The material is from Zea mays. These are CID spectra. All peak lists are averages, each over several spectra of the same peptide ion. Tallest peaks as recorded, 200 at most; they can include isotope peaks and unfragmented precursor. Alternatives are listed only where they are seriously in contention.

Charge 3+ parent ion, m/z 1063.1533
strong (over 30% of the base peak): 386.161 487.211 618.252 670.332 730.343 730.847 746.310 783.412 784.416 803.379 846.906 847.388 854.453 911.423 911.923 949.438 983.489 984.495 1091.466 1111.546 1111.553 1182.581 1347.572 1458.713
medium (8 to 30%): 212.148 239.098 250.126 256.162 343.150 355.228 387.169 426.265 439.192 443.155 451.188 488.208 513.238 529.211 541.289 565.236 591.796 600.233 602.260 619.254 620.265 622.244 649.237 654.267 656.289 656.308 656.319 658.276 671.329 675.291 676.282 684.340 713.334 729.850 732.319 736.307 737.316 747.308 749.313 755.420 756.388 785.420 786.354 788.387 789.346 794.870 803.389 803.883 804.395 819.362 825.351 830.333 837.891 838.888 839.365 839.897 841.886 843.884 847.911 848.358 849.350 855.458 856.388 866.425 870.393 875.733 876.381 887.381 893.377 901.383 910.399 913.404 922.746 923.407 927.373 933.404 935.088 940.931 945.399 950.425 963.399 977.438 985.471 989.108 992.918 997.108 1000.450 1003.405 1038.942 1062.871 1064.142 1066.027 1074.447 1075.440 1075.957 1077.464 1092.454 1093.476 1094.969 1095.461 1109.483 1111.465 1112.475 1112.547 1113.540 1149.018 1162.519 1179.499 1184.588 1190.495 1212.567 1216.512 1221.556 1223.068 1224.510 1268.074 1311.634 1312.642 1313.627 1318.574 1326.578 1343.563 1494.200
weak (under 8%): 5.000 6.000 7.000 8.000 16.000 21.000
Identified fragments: 239.098 y(2)+, 386.161 y(3)+, 487.211 y(4)+, 618.252 y(5)+, 746.310 y(6)+, 1190.495 y(10)+, 256.162 b(3)+, 355.228 b(4)+, 426.265 b(5)+, 541.289 b(6)+, 670.332 b(7)+, 783.412 b(8)+, 854.453 b(9)+, 983.489 b(10)+, 1111.553 b(11)+, 1182.581 b(12)+, 1311.634 b(13)+, 1458.713 b(14)+, 600.233 y(5)-H2O+, 830.333 y(7)-NH3+, 755.420 a(8)+, 439.192 internal-FSFG, 387.169 y(3)+ 13C, 488.208 y(4)+ 13C, 619.254 y(5)+ 13C, 671.329 b(7)+ 13C, 747.308 y(6)+ 13C, 784.416 b(8)+ 13C, 785.420 b(8)+ 13C2, 855.458 b(9)+ 13C, 984.495 b(10)+ 13C, 1112.547 b(11)+ 13C, 1113.540 b(11)+ 13C2, 1312.642 b(13)+ 13C, 1313.627 b(13)+ 13C2
Likeliest peptide: AALVADEIAEQAEFFSFGTN[Deamidated]DLTQMTFGY (prob. 0.98)
Theoretical neutral mass: 3186.4380 Da | Intensity explained: 37% | Cleavages seen: 18 of 28 | Residues the ladder does not order: A1-L3, F15-T19, N20-T23, G28-Y29